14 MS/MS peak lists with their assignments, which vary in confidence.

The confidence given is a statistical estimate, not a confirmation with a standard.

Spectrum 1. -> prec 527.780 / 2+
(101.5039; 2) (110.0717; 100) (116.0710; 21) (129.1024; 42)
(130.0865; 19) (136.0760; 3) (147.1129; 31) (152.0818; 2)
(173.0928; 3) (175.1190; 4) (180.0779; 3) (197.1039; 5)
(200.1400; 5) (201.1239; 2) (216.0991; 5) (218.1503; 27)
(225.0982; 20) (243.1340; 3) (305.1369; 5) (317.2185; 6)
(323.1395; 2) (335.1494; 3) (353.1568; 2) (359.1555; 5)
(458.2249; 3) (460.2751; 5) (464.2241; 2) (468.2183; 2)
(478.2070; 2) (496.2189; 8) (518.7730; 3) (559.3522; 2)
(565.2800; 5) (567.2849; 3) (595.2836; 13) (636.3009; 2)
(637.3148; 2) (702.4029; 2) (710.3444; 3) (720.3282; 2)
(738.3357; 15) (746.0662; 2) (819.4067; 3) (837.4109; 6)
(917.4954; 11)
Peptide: HSQE[+14.0157]IEVAK, 55%; alternatively HSQEIE[+14.0157]VAK, 35%
Fragment assignments for the first candidate:
  147.1129 y1 +K
  218.1503 y2 +A
  317.2185 y3 +V
  702.4029 y6 +E[+14.0157]IE
  917.4954 y8 +SQ
  225.0982 b2 +HS
  353.1568 b3 +Q
  496.2189 b4 +E[+14.0157]
  738.3357 b6 +IE
  837.4109 b7 +V
  129.1024 y1-H2O
  130.0865 y1-NH3
  200.1400 y2-H2O
  201.1239 y2-NH3
  335.1494 b3-H2O
  478.2070 b4-H2O
  720.3282 b6-H2O
  819.4067 b7-H2O
  197.1039 a2
  468.2183 a4
  710.3444 a6
  518.7730 precursor-H2O++
  216.0991 int(SQ)
  243.1340 int(IE)
  359.1555 int(SQE[+14.0157])
  110.0717 immonium H

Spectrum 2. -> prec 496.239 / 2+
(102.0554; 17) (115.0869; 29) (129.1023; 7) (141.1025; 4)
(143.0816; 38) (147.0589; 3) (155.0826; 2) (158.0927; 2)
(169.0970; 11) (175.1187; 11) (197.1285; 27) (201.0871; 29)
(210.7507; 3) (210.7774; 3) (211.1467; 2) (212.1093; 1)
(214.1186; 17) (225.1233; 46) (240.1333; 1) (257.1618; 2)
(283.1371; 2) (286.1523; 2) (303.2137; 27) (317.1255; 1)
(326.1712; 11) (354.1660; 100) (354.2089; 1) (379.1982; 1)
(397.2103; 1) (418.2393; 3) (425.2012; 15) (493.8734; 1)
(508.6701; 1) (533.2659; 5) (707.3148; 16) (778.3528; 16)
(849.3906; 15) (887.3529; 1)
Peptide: AAAAC[+71.0371]DDKR, 90%
Fragment assignments:
  175.1187 y1 +R
  303.2137 y2 +K
  418.2393 y3 +D
  533.2659 y4 +D
  707.3148 y5 +C[+71.0371]
  354.1660 y5++
  778.3528 y6 +A
  849.3906 y7 +A
  425.2012 y7++
  143.0816 b2 +AA
  214.1186 b3 +A
  158.0927 y1-NH3
  115.0869 a2
  317.1255 int(AAC[+71.0371])

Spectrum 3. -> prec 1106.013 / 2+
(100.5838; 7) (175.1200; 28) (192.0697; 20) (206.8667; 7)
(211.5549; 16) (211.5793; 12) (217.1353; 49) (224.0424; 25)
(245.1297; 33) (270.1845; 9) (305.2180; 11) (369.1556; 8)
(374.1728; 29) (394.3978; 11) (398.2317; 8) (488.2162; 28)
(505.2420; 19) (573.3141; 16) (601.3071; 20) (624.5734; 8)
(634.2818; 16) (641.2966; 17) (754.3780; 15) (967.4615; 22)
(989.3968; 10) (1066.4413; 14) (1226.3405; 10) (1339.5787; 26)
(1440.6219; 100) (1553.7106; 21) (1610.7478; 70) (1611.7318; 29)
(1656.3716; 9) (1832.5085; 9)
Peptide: PFENLGITNEEGYIETNDR, 99%
Fragment assignments:
  175.1200 y1 +R
  505.2420 y4 +TND
  634.2818 y5 +E
  967.4615 y8 +GYI
  1339.5787 y11 +NEE
  1440.6219 y12 +T
  1553.7106 y13 +I
  1610.7478 y14 +G
  245.1297 b2 +PF
  374.1728 b3 +E
  488.2162 b4 +N
  601.3071 b5 +L
  641.2966 b6-NH3
  754.3780 b7-NH3
  217.1353 a2

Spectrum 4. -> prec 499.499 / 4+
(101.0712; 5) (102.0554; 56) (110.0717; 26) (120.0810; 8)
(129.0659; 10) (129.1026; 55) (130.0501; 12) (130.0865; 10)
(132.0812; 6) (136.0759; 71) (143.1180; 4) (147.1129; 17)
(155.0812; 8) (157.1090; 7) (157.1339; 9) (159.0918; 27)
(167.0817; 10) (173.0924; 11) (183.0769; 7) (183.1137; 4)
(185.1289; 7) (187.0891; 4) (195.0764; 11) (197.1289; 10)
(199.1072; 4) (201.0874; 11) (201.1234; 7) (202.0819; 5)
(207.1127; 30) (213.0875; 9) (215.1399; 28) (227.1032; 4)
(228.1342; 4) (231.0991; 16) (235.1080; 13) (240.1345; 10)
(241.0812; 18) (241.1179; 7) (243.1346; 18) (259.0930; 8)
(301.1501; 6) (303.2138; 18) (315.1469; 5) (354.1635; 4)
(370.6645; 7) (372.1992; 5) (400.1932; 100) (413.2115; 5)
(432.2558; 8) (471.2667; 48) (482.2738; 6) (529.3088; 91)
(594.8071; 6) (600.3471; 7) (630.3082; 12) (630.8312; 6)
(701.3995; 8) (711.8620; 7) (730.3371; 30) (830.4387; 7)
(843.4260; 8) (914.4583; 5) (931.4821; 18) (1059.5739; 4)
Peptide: EEIEAYAEKTETAPEKR as its M+1 isotope, 99%
Fragment assignments:
  303.2138 y2 +KR
  432.2558 y3 +E
  529.3088 y4 +P
  600.3471 y5 +A
  701.3995 y6 +T
  830.4387 y7 +E
  931.4821 y8 +T
  1059.5739 y9 +K
  594.8071 y10++ +E
  711.8620 y12++ +YA
  259.0930 b2 +EE
  157.1090 y1-H2O
  914.4583 y8-NH3
  241.0812 b2-H2O
  354.1635 b3-H2O
  102.0554 a1
  231.0991 a2
  136.0759 immonium Y

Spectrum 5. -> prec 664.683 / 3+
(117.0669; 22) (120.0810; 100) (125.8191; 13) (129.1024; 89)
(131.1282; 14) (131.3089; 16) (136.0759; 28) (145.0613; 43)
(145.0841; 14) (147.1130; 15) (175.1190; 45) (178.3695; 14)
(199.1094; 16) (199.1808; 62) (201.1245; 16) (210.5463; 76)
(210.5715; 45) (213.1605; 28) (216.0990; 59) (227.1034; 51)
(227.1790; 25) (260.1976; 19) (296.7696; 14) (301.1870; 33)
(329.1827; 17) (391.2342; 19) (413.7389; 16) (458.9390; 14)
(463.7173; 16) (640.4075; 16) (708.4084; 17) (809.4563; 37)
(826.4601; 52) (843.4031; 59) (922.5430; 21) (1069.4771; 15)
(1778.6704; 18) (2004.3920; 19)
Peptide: SGAIKPC[+71.0371]DPELTAFVMLK as its M+1 isotope, 90%
Fragment assignments:
  147.1130 y1 +K
  260.1976 y2 +L
  391.2342 y3 +M
  708.4084 y6 +AFV
  809.4563 y7 +T
  922.5430 y8 +L
  145.0613 b2 +SG
  216.0990 b3 +A
  329.1827 b4 +I
  843.4031 b8
  1069.4771 b10 +PE
  129.1024 y1-H2O
  117.0669 a2
  301.1870 a4
  120.0810 immonium F

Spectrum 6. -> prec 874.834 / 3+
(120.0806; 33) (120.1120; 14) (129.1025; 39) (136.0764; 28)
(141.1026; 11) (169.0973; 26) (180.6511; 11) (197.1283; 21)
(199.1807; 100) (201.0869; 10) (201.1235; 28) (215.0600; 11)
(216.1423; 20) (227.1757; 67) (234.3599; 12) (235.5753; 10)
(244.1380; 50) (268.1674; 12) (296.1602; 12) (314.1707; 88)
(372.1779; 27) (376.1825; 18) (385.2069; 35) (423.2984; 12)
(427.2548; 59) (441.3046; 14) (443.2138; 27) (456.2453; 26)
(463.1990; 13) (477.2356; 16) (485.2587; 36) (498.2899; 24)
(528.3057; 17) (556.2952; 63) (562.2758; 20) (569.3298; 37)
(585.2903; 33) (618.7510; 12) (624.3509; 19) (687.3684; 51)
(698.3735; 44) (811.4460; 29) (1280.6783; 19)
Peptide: VLDVLDHHKVGSLATVQKGKPHSR as its M+1 isotope, 55%
Fragment assignments:
  624.3509 y5
  569.3298 y10++
  427.2548 b4
  244.1380 y2-H2O
  456.2453 b8-H2O++

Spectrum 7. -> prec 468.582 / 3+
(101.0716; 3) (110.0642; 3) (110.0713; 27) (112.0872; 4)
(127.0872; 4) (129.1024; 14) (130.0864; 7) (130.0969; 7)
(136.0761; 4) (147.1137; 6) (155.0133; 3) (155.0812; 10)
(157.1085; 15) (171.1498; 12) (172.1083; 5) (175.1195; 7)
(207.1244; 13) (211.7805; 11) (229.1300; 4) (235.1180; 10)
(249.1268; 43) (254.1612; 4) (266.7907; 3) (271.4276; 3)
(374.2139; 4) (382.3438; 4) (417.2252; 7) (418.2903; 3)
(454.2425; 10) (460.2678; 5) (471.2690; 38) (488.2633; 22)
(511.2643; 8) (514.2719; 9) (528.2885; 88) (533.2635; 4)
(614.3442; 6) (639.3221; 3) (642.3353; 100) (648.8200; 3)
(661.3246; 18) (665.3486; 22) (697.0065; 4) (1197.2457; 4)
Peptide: RPYAPGPHGPGQR[+14.0157], 75%
Fragment assignments:
  374.2139 y3 +GQR[+14.0157]
  471.2690 y4 +P
  528.2885 y5 +G
  665.3486 y6 +H
  254.1612 b2 +RP
  417.2252 b3 +Y
  488.2633 b4 +A
  642.3353 b6 +PG
  172.1083 y1-NH3
  454.2425 y4-NH3
  511.2643 y5-NH3
  460.2678 a4
  614.3442 a6
  127.0872 int(PG-CO)
  155.0812 int(PG)
  207.1244 int(PH-CO)
  235.1180 int(PH)
  101.0716 immonium Q
  110.0713 immonium H
  112.0872 immonium R-NH3
  136.0761 immonium Y

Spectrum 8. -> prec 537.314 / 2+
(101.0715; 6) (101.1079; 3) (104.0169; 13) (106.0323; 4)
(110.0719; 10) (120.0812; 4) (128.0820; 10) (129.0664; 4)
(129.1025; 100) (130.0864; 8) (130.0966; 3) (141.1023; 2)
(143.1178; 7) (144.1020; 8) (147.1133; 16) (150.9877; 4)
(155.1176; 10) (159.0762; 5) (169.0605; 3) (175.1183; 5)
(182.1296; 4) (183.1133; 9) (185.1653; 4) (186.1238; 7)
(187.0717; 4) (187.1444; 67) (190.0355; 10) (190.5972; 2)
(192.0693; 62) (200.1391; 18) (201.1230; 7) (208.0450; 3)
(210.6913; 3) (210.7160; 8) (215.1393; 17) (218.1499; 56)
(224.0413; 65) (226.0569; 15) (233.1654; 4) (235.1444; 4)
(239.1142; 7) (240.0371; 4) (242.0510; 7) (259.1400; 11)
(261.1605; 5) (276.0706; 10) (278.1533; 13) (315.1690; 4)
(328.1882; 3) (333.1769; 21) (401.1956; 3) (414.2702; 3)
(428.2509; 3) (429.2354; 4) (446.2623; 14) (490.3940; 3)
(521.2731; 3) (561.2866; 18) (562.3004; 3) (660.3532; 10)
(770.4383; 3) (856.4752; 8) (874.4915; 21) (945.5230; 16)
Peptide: unassigned

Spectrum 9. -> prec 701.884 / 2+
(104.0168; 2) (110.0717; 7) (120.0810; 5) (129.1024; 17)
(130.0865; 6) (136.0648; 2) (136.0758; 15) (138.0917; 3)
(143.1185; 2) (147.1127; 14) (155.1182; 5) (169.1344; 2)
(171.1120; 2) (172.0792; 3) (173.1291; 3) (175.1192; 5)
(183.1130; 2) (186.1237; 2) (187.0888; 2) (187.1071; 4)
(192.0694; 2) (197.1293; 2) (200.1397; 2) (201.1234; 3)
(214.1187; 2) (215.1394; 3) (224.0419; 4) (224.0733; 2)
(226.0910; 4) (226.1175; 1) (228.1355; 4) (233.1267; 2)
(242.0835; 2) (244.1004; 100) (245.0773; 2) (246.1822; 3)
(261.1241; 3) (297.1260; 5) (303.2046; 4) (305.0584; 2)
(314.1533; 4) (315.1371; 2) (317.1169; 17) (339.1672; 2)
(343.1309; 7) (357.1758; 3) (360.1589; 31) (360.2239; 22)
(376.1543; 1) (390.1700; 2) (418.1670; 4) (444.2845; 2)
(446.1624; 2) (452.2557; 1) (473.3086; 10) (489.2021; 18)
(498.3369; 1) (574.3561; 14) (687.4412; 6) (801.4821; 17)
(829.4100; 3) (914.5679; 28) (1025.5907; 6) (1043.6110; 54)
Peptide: DPFENILNIISK, 50%
Fragment assignments:
  147.1127 y1 +K
  574.3561 y5
  687.4412 y6 +L
  914.5679 y8 +NI
  1043.6110 y9 +E
  360.1589 b3 +DPF
  489.2021 b4 +E
  829.4100 b7 +NIL
  129.1024 y1-H2O
  130.0865 y1-NH3
  1025.5907 y9-H2O
  339.1672 int(ENI-H2O)
  357.1758 int(ENI)
  120.0810 immonium F

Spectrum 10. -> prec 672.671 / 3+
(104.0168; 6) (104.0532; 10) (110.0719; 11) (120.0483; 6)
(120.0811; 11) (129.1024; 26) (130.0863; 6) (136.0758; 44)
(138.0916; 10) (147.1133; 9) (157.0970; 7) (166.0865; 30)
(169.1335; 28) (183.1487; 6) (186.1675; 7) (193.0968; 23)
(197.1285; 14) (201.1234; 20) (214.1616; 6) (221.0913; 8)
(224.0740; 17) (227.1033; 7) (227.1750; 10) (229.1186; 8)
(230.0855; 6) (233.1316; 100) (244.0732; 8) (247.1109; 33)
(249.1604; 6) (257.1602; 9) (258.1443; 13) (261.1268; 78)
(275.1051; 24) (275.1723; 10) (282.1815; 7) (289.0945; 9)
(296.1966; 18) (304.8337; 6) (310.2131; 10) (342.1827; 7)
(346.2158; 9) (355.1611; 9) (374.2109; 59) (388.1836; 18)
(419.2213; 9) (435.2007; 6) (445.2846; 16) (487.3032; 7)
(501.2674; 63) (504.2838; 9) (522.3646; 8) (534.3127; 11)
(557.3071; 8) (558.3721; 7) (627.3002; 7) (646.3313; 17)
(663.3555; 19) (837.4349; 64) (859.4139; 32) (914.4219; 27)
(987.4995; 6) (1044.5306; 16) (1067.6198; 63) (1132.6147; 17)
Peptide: TTN[+0.9840]GSGFVKDFTLEELQK as its M+1 isotope, 40%
Fragment assignments:
  147.1133 y1 +K
  275.1723 y2 +Q
  138.0916 y2++
  646.3313 y5 +EEL
  504.2838 y8++ +FTL
  129.1024 y1-H2O
  130.0863 y1-NH3
  257.1602 y2-H2O
  258.1443 y2-NH3
  120.0811 immonium F

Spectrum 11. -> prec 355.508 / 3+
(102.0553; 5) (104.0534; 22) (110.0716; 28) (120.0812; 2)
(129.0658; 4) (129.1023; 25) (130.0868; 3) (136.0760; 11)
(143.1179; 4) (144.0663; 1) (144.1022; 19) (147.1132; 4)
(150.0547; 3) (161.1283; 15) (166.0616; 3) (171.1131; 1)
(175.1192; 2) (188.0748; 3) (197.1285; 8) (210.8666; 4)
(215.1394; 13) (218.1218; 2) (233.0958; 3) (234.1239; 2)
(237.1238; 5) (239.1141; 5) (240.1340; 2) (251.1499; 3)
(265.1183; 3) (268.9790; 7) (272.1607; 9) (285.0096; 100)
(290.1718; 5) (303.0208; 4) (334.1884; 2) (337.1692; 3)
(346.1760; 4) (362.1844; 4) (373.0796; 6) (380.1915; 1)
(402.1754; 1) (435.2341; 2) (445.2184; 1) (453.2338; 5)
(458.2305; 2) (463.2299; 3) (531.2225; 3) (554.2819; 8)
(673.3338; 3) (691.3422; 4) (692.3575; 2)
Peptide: MEIHTYE[+14.0157]K, 90%
Fragment assignments:
  147.1132 y1 +K
  290.1718 y2 +E[+14.0157]
  453.2338 y3 +Y
  554.2819 y4 +T
  691.3422 y5 +H
  346.1760 y5++
  129.1023 y1-H2O
  130.0868 y1-NH3
  272.1607 y2-H2O
  673.3338 y5-H2O
  337.1692 y5-H2O++
  458.2305 y7-H2O++
  233.0958 a2
  362.1844 int(EIH-H2O)
  380.1915 int(EIH)
  402.1754 int(HTY)
  102.0553 immonium E
  104.0534 immonium M
  110.0716 immonium H
  136.0760 immonium Y

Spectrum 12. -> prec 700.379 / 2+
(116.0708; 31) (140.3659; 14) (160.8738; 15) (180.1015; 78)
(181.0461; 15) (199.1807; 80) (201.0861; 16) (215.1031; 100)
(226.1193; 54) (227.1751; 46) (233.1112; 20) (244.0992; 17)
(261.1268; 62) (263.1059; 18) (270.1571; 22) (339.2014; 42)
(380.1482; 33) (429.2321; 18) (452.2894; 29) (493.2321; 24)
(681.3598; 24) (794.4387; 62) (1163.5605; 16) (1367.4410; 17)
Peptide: LLNDPQLILM[+15.9949]E[+14.0157]A, 90%
Fragment assignments:
  233.1112 y2 +E[+14.0157]A
  380.1482 y3 +M[+15.9949]
  493.2321 y4 +L
  227.1751 b2 +LL
  681.3598 b6
  794.4387 b7 +L
  215.1031 y2-H2O
  429.2321 y4-CH4SO
  199.1807 a2
  226.1193 int(PQ)
  261.1268 int(LM[+15.9949])
  339.2014 int(PQL)
  452.2894 int(PQLI)

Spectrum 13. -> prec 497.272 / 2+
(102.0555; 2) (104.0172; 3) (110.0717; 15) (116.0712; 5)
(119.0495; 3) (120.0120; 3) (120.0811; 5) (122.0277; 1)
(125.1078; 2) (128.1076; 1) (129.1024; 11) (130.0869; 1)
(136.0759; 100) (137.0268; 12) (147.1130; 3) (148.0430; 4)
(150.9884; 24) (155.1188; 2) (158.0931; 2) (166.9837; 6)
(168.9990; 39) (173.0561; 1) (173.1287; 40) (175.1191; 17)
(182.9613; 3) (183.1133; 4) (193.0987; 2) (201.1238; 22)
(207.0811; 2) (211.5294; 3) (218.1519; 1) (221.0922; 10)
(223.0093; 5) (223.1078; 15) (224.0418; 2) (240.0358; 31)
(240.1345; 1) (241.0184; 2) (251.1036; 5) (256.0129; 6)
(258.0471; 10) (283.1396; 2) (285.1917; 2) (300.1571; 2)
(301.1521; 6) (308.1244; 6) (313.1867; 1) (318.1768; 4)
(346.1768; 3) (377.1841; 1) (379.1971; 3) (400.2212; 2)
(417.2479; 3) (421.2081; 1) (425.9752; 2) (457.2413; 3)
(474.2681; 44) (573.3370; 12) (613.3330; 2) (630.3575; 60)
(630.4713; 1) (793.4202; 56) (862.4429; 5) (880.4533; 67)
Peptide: ISYGVGVE[+14.0157]R, 90%
Fragment assignments:
  175.1191 y1 +R
  318.1768 y2 +E[+14.0157]
  417.2479 y3 +V
  474.2681 y4 +G
  573.3370 y5 +V
  630.3575 y6 +G
  793.4202 y7 +Y
  880.4533 y8 +S
  201.1238 b2 +IS
  421.2081 b4 +YG
  158.0931 y1-NH3
  301.1521 y2-NH3
  400.2212 y3-NH3
  457.2413 y4-NH3
  613.3330 y6-NH3
  862.4429 y8-H2O
  183.1133 b2-H2O
  346.1768 b3-H2O
  173.1287 a2
  193.0987 int(YG-CO)
  221.0922 int(YG)
  223.1078 int(SY-CO)
  251.1036 int(SY)
  300.1571 int(GVE[+14.0157])
  308.1244 int(SYG)
  313.1867 int(GVGV)
  377.1841 int(YGVG)
  136.0759 immonium Y

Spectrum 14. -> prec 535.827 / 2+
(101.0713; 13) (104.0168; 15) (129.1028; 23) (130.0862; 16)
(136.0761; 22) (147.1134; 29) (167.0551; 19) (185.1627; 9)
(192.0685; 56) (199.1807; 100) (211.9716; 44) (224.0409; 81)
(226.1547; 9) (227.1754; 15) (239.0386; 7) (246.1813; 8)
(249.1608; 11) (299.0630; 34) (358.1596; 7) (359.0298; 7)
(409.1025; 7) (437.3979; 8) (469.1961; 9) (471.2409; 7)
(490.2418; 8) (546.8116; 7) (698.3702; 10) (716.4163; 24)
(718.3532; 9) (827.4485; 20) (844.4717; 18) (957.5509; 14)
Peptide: no peptide assigned

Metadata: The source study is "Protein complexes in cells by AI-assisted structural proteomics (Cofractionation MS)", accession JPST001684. organism=Bacillus subtilis subsp. subtilis str. 168. Cleaved with trypsin. Acquisition was done on Q Exactive.